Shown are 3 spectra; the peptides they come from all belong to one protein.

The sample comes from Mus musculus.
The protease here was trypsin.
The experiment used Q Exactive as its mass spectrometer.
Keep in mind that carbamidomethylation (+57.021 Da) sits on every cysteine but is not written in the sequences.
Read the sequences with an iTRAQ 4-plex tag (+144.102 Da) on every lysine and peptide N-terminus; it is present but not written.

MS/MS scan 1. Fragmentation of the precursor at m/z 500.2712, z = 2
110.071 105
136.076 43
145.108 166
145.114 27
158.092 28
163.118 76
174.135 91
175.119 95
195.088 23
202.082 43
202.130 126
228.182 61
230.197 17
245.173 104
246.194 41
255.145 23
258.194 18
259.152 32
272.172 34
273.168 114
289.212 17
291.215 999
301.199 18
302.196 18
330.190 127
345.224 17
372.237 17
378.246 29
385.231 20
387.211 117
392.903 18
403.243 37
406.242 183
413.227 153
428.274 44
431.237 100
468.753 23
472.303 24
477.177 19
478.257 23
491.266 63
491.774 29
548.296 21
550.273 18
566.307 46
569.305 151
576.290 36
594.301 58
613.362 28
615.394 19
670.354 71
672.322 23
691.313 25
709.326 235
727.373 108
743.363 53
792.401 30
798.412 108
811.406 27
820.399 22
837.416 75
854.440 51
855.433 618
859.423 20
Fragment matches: y1 at 291.22, y2 at 406.24, y3 at 569.31, y4 at 670.35, y5 at 727.37, y6 at 798.41, b1 at 202.13, b2 at 273.17, b3 at 330.19, b4 at 431.24, b5 at 594.30, b6 at 709.33, b4-18 at 413.23, b5-18 at 576.29, b6-18 at 691.31, a1 at 174.14, a2 at 245.17, a3 at 302.20, a4 at 403.24, a5 at 566.31, precursor-18^2+ at 491.27, imm Y at 136.08, cleaved tag at 145.11
Ranked matches: {"GAGTYDK": "99%"}

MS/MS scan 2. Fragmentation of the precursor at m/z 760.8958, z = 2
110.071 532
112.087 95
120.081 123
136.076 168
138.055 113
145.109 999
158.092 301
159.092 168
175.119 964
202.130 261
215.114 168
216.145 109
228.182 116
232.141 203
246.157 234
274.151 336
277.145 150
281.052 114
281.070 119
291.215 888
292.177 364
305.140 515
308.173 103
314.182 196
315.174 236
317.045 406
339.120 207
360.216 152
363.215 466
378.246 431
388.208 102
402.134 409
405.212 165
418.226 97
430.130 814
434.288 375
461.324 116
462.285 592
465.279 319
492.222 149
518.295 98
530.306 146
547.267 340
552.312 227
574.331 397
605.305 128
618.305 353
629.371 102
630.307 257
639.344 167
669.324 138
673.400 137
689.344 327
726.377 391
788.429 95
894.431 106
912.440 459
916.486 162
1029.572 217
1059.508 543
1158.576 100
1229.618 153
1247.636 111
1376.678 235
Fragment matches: y1 at 291.22, y2 at 378.25, y3 at 465.28, y4 at 552.31, y5 at 639.34, y6 at 726.38, y8 at 912.44, y9 at 1059.51, y10 at 1158.58, y11 at 1229.62, b1 at 292.18, b2 at 363.22, b3 at 462.29, y8-18 at 894.43, a3 at 434.29, imm F at 120.08, cleaved tag at 145.11
Ranked matches: {"FAVFGESSSSSK": "99%"}

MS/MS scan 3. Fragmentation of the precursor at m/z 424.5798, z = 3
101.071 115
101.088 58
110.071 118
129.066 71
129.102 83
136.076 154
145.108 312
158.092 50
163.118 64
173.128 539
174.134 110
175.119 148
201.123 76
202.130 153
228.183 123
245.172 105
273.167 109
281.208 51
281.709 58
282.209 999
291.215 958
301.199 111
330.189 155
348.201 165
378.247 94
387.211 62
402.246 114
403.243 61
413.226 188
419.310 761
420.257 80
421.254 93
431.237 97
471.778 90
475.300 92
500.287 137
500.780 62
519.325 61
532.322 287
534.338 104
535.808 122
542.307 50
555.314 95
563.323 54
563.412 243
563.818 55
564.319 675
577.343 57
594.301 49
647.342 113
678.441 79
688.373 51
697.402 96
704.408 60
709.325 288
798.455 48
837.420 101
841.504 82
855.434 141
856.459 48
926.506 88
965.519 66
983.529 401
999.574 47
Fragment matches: y1 at 291.22, y2 at 563.41, y2^2+ at 282.21, y3 at 678.44, y4 at 841.50, y4^2+ at 421.25, y5^2+ at 471.78, y6 at 999.57, y6^2+ at 500.29, y7^2+ at 535.81, b1 at 202.13, b2 at 273.17, b3 at 330.19, b4 at 431.24, b5 at 594.30, b6 at 709.33, b4-18 at 413.23, a1 at 174.13, a2 at 245.17, a4 at 403.24, int AG-28 at 101.07, int AG at 129.07, imm Y at 136.08, cleaved tag at 145.11
Ranked matches: {"GAGTYDKK": "99%"}

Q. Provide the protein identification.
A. Tubulin polymerization-promoting protein family member 2 (Tppp2, Q0P5Y3).

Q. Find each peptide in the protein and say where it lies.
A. FAVFGESSSSSK (12-23), GAGTYDK (161-167), GAGTYDKK (161-168).

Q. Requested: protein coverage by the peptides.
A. Sequence coverage: 20/170 residues, 12%.